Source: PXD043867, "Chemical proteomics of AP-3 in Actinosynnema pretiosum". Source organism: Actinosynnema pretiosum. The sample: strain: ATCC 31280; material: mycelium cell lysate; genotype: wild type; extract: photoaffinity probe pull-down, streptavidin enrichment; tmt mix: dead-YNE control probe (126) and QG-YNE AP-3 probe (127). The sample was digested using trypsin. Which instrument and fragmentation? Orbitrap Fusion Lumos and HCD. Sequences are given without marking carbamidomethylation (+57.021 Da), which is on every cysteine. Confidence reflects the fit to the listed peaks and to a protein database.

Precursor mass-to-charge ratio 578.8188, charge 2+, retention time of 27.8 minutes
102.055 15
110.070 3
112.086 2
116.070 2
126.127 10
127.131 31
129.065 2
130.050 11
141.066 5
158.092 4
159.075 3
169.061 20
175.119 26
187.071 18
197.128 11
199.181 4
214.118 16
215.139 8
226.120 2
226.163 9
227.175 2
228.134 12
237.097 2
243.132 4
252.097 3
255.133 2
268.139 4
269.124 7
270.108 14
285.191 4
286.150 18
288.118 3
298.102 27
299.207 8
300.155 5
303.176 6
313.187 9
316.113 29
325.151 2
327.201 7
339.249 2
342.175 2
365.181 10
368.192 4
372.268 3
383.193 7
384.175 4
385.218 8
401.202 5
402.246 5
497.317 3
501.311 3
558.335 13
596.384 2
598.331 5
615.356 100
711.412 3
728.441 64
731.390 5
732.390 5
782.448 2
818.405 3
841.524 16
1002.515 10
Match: EGEIIGGVVQR (prob. 99%)
Mods: none
Chemical formula: C49H85N15O17
Matched intensity: 70%
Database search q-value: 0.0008
From protein: Transcription termination/antitermination protein NusA (nusA, A0AA45L4F9)
Annotation: a1 (102.06) | immonium R-NH3 (112.09) | y1-NH3 (158.09) | a2 (159.08) | b2-H2O (169.06) | y1 (175.12) | b2 (187.07) | int. II-CO (199.18) | int. GGV (214.12) | int. EI-CO (215.14) | int. II (227.18) | int. VQ (228.13) | int. EI (243.13) | y2-NH3 (286.15) | a3 (288.12) | b3-H2O (298.10) | int. GEI (300.16) | y2 (303.18) | int. GGVV (313.19) | b3 (316.11) | int. VVQ (327.20) | y3-NH3 (385.22) | y3 (402.25) | y4 (501.31) | y5 (558.34) | y6-NH3 (598.33) | y6 (615.36) | y7-NH3 (711.41) | y7 (728.44) | y8 (841.52)